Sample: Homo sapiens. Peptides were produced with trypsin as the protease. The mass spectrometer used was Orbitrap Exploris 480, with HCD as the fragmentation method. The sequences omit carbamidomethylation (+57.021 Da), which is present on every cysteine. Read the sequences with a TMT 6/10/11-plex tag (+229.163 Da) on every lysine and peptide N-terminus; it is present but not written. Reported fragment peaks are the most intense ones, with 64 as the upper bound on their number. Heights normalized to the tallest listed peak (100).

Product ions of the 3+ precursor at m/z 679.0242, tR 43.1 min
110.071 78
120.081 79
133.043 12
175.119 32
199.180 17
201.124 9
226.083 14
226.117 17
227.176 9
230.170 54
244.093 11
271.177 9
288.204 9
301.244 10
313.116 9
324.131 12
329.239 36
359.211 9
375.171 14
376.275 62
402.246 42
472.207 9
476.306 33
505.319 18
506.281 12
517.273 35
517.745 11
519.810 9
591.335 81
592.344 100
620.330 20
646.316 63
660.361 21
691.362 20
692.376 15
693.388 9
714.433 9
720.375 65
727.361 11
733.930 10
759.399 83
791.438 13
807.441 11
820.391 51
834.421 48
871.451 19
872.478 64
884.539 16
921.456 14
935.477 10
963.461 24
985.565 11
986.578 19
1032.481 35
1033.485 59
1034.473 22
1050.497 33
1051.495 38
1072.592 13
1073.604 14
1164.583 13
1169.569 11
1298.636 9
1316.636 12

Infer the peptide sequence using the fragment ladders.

The precursor at m/z 679.0242 with charge 3+ has a neutral mass of 2034.051 Da.

Reading the y ions from the C-terminus, with water plus a proton (19.018) as the start:
y1 175.119: +156.101 = R
y2 288.204: +113.085 = L/I
y3 402.246: +114.042 = N
y4 517.273: +115.027 = D
y5 646.316: +129.043 = E
y6 759.399: +113.083 = L/I
y7 872.478: +113.079 = L/I
y8 985.565: +113.087 = L/I
y9 1072.592: +87.027 = S
Mass difference, last y ion to MH+: 962.47 = a gap that this step does not resolve

b series read N-terminus first; origin at a proton (1.007):
b1 329.239: +328.232 = V with the terminal +229.16
b2 476.306: +147.067 = F
b3 591.335: +115.029 = D
b4 720.375: +129.040 = E
b5 834.421: +114.046 = N
b6 963.461: +129.040 = E
b7 1050.497: +87.036 = S

The peptide that matches is VFDENESLLLEDNIR, with a calculated mass of 2034.047 Da. Note that the steps do not separate L from I.

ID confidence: confident, 99%
Peak assignments:
| m/z | ion |
|---|---|
| 120.08 | Imm-F |
| 175.12 | y1 |
| 199.18 | internal-LL-CO |
| 201.12 | internal-SL |
| 226.08 | internal-EN-H2O |
| 227.18 | internal-LL |
| 230.17 | tag ion |
| 244.09 | internal-EN |
| 271.18 | y2-NH3 |
| 288.20 | y2 |
| 301.24 | a1 |
| 329.24 | b1 |
| 402.25 | y3 |
| 472.21 | internal-LEDN |
| 476.31 | b2 |
| 517.27 | y4 |
| 591.34 | b3 |
| 646.32 | y5 |
| 720.38 | b4 |
| 759.40 | y6 |
| 834.42 | b5 |
| 872.48 | y7 |
| 963.46 | b6 |
| 985.57 | y8 |
| 1032.48 | b7-H2O |
| 1050.50 | b7 |
| 1051.50 | b7 iso1 |
| 1072.59 | y9 |
| 1073.60 | y9 iso1 |